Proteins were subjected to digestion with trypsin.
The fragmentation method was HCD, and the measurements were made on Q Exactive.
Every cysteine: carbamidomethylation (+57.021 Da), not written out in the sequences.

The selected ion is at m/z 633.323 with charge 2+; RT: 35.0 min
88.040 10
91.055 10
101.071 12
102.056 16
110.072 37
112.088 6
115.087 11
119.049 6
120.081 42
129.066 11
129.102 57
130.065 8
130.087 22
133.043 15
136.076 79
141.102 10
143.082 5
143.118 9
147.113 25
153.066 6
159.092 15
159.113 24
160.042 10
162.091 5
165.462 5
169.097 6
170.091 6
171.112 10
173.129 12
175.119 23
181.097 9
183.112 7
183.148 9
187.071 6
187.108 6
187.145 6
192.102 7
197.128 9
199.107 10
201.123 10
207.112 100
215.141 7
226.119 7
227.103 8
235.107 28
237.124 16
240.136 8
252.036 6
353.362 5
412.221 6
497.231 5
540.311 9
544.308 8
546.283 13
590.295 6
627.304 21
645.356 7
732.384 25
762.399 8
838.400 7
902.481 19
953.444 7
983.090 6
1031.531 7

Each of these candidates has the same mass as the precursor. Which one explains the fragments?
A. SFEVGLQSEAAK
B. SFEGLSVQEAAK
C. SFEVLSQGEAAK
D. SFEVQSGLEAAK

Select B (SFEGLSVQEAAK). Count of matched b and y ions: 4 for A, 7 for B, 4 for C and 4 for D.

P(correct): 99%
Labelled peaks: 101.07: imm. Q, 102.06: imm. E, 120.08: imm. F, 129.10: y1-H2O, 130.09: y1-NH3, 147.11: y1, 201.12: y2-NH3, 207.11: a2, 235.11: b2, 546.28: y5, 645.36: y6, 732.38: y7, 902.48: y9, 1031.53: y10